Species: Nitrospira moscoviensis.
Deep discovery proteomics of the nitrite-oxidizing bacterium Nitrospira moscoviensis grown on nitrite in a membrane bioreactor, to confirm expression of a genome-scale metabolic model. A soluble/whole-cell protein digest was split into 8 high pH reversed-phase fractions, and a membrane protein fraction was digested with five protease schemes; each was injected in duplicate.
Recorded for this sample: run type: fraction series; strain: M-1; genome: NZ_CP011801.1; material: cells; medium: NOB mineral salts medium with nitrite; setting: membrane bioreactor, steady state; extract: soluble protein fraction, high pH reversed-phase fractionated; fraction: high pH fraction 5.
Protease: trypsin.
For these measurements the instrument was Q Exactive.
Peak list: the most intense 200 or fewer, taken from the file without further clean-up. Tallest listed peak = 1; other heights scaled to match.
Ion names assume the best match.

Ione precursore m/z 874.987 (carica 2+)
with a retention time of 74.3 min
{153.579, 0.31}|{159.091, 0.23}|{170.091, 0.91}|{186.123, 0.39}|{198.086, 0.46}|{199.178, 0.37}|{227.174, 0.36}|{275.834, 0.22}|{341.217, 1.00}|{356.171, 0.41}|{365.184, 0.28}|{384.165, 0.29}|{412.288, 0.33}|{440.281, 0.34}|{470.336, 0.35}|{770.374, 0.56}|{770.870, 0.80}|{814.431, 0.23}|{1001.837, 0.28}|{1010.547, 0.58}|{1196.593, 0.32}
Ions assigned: 199.178 a2, 227.174 b2, 341.217 b3, 412.288 a4, 440.281 b4, 814.431 y7, 1010.547 y9, 1196.593 y11
Peptide candidates:
1) LINVLGEPVDEK(+27.99)GPIK (prob. 0.25)
2) LINVLGEPVDEKGPIK(+27.99) (prob. 0.15)
3) other (prob. 0.60)
Positional isomers that this scan does not fully resolve.